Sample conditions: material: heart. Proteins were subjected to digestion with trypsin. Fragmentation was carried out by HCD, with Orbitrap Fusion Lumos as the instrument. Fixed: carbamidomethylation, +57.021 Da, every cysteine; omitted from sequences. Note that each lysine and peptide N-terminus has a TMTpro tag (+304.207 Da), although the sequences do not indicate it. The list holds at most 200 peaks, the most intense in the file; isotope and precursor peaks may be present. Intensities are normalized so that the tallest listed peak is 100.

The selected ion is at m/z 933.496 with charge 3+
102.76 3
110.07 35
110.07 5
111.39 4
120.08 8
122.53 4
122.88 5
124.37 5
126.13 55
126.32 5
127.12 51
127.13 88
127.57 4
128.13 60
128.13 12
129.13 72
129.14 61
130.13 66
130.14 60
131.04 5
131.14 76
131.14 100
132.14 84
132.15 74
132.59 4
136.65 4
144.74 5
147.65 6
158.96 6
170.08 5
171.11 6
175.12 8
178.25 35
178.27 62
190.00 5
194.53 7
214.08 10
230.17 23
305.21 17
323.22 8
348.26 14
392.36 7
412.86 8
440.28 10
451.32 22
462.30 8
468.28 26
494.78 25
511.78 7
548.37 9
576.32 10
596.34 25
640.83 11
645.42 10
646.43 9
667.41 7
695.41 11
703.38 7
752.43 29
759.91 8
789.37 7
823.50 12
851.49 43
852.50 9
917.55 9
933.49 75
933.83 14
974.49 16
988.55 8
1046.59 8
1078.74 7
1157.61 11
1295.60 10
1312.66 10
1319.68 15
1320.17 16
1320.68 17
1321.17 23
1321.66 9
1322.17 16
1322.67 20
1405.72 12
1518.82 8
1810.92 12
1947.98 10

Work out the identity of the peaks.
| m/z | ion |
|---|---|
| 175.12 | y1 |
| 917.55 | y4 |
| 1046.59 | y5 |
| 1405.72 | y8 |
| 703.38 | y8++ |
| 1518.82 | y9 |
| 759.91 | y9++ |
| 1810.92 | y11 |
| 1947.98 | y12 |
| 974.49 | y12++ |
| 468.28 | b1 |
| 596.34 | b2 |
| 695.41 | b3 |
| 752.43 | b4 |
| 851.49 | b5 |
| 988.55 | b6 |
| 494.78 | b6++ |
| 576.32 | b7++ |
| 640.83 | b8++ |
| 1157.61 | b14++ |
| 1312.66 | b16++ |
| 440.28 | a1 |
| 667.41 | a3 |
| 823.50 | a5 |
| 933.49 | p+++ |
| 110.07 | immonium H |
| 120.08 | immonium F |
| 305.21 | tag ion |
| 126.13 | reporter ion |
| 127.12 | reporter ion |
| 127.13 | reporter ion |
| 128.13 | reporter ion |
| 128.13 | reporter ion |
| 129.13 | reporter ion |
| 129.14 | reporter ion |
| 130.13 | reporter ion |
| 130.14 | reporter ion |
| 131.14 | reporter ion |
| 131.14 | reporter ion |
| 132.14 | reporter ion |
| 132.15 | reporter ion |
| 933.83 | p+++ 13C |

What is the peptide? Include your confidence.
YQVGVHYELTEEEKFYR
Match confidence: confident
Alternative assignments: none

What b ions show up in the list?
b1, b2, b3, b4, b5, b6, b7, b8, b14 and b16.

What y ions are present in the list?
y1, y4, y5, y8, y9, y11 and y12.

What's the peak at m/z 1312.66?
For m/z 1312.66, the assignment is b16++: the first 16 residues (YQVGVHYELTEEEKFY), charge 2+.

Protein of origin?
Cytoplasmic dynein 1 heavy chain 1 (Dync1h1, Q9JHU4), residues 1002 to 1018.